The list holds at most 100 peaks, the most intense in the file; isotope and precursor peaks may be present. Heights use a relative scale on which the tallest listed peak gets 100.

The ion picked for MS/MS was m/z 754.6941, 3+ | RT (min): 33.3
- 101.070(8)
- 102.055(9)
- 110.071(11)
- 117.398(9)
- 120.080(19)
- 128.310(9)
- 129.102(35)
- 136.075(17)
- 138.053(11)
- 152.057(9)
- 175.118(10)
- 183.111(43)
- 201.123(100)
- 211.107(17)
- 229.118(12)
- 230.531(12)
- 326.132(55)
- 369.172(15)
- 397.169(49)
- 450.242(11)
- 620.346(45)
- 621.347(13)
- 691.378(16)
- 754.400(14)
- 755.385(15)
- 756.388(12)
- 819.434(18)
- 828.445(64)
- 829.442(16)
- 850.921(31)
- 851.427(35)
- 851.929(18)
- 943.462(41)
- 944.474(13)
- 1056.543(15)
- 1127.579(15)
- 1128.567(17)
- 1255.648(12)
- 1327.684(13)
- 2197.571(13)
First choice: EVDAM[Oxidation]GGLM[Oxidation]AQAIDHAGIQFR (secure, 99%)
Mods: oxidation on M5 and oxidation on M9; Precursor mass error: +1.6 ppm; Share of listed intensity explained: 71%; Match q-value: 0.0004; Protein match: tRNA uridine 5-carboxymethylaminomethyl modification enzyme MnmG (mnmG, Q9KNG4); Position in protein: 62-82; Protein's organism: Vibrio cholerae; Residues whose order the peaks leave open: E1-V2, D3-M5, G6-A10, G17-I18, Q19-F20
Matched peaks: Q immonium 101.07; a1 102.06; H immonium 110.07; F immonium 120.08; y1 175.12; a2 201.12; b2-18 211.11; b2 229.12; b3-18 326.13; b4-18 397.17; y3 450.24; y5 620.35; y5 isotope 621.35; y6 691.38; y7 828.45; y7 isotope 829.44; y16^2+ 850.92; y16^2+ isotope 851.43; y16^2+ 2nd isotope 851.93; y8 943.46; y8 isotope 944.47; y9 1056.54; y10 1127.58; y11 1255.65

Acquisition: Sample from Vibrio cholerae O1 biovar El Tor str. N16961. Anti-FLAG co-immunoprecipitation from mid-log LB cultures; SP3 cleanup, reduction, alkylation, trypsin digestion; nanoLC on Acclaim PepMap C18 (50 cm) coupled to Q Exactive Plus; Proteome Discoverer SequestHT search. Conditions of this sample: material: cell lysate immunoprecipitate; genotype: wild type with SPA-tagged vcdP over-expression plasmid; treatment: anti-FLAG pull-down; medium: LB; time: mid-log phase. The proteins were cleaved with trypsin. Tandem mass spectra were obtained on Q Exactive Plus by means of HCD fragmentation.